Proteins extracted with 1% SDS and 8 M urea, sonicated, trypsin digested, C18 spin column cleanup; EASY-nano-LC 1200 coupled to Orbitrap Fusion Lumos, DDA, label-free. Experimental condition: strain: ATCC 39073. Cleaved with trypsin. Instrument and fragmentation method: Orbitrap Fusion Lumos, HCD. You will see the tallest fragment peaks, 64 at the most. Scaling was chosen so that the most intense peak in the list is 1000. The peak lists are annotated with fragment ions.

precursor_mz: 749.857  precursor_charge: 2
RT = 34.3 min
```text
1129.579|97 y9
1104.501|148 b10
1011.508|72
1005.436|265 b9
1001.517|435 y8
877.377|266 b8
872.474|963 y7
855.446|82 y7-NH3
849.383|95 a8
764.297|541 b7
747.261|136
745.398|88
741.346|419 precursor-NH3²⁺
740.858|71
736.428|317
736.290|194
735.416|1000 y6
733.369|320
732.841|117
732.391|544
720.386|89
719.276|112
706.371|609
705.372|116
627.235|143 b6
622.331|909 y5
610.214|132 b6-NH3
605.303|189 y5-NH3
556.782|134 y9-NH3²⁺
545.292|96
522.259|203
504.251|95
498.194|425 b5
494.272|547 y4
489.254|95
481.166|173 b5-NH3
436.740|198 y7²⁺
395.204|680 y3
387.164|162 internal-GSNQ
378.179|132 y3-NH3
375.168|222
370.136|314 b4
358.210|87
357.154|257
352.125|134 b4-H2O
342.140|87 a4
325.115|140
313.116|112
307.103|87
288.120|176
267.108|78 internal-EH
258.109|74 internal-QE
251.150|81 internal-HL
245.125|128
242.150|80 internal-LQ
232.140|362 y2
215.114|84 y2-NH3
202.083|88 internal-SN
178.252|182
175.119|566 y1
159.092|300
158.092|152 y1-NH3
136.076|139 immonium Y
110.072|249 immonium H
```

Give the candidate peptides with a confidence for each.
[Gln->pyro-Glu]-QGSNQEHLQVYGR
ID confidence: 0.99

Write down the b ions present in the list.
b4, b5, b6, b7, b8, b9 and b10.

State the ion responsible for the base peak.
Ion y6 is the peak at m/z 735.416: the last 6 residues (LQVYGR), charge 1+.

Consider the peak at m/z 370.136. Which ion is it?
Peak m/z 370.136 -> b4: the first 4 residues (QGSN), charge 1+.

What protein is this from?
Formamidopyrimidine-DNA glycosylase (mutM, Q2RHE9), residues 232 to 244 (other genes whose proteins hold it: 1).